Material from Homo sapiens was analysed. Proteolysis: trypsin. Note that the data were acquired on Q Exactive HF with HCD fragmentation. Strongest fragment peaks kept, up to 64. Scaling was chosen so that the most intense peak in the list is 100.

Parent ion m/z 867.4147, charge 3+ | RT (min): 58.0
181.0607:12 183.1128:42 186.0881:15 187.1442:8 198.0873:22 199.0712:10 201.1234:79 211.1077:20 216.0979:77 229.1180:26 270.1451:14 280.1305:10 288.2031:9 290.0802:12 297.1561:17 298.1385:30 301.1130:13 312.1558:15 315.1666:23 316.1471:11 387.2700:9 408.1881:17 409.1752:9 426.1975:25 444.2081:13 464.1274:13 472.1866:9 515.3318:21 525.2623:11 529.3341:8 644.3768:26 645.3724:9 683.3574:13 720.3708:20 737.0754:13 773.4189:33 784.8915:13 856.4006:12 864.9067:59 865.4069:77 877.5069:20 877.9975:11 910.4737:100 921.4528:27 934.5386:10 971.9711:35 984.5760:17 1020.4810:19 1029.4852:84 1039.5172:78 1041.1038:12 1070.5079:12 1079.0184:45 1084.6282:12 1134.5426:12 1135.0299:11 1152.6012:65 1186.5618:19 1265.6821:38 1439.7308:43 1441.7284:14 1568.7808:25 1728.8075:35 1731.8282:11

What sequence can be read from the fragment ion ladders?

The precursor m/z of 867.4147 at charge 3+ translates to a neutral mass of 2599.222 Da.

Stepping through the y ions from the C-terminus, beginning from water plus a proton (19.018):
y2 288.2031: +269.1853 = a gap that could be L/I + R
y3 387.2700: +99.0669 = V
y4 515.3318: +128.0618 = Q
y5 644.3768: +129.0450 = E
y6 773.4189: +129.0421 = E
y7 910.4737: +137.0548 = H
y8 1039.5172: +129.0435 = E
y9 1152.6012: +113.0840 = L/I
y10 1265.6821: +113.0809 = L/I
y? 1439.7308: +174.0487 = a gap consistent with S + S
y? 1568.7808: +129.0500 = E
y? 1728.8075: +160.0267 = C(+57.02)
What remains between the final y ion and the whole peptide (MH+)? 871.42 = a stretch of undetermined residues

The b-ion series, read from the N-terminus, with a start of 1.007 (one proton):
b2 229.1180: +228.1107 = a gap that could be D + L/I, or E + V, or M + P
b3 316.1471: +87.0291 = S
b4 444.2081: +128.0610 = Q

From b 444.2081, y 1728.8075 and the neutral mass: 428.22 = a stretch of undetermined residues

From these steps alone: <gap 228.1107>SQ<gap 428.22>C(+57.02)E<gap 174.0487>LLEHEEQV<gap 269.1853>. I and L are not distinguished.

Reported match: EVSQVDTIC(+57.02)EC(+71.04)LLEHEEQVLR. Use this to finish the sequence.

EV weighs 228.111, for the gap of 228.1107.
VDTI weighs 428.227, for the gap of 428.22.
C(+71.04) weighs 174.046, for the gap of 174.0487.
LR weighs 269.185, for the gap of 269.1853.
The whole peptide comes to 2599.226 Da, against 2599.222 measured.

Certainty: fairly high
Fragment assignments: 910.4737 y7 | 1029.4852 y16 2+ | 201.1234 a2 | 1039.5172 y8 | 865.4069 y13 2+ isotope | 216.0979 int. SQ | 1152.6012 y9 | 864.9067 y13 2+ | 1079.0184 y17 2+ | 1439.7308 y11 | 1265.6821 y10 | 971.9711 y15 2+ | 1728.8075 y13 | 773.4189 y6 | 298.1385 b3-H2O | 921.4528 y14 2+ | 644.3768 y5 | 229.1180 b2 | 1568.7808 y12 | 426.1975 b4-H2O | 315.1666 int. VSQ | 198.0873 int. SQ-H2O | 515.3318 y4 | 211.1077 b2-H2O | 720.3708 y11 2+ | 1020.4810 y16-H2O 2+ | 1186.5618 y19 2+ | 297.1561 int. VSQ-H2O | 444.2081 b4 | 784.8915 y12 2+ | 464.1274 int. C(+57.02)EC(+71.04) | 1134.5426 y18-NH3 2+ | 1070.5079 y17-NH3 2+ | 290.0802 int. C(+57.02)E | 856.4006 y13-NH3 2+ | 316.1471 b3 | 525.2623 b5-H2O | 387.2700 y3 | 288.2031 y2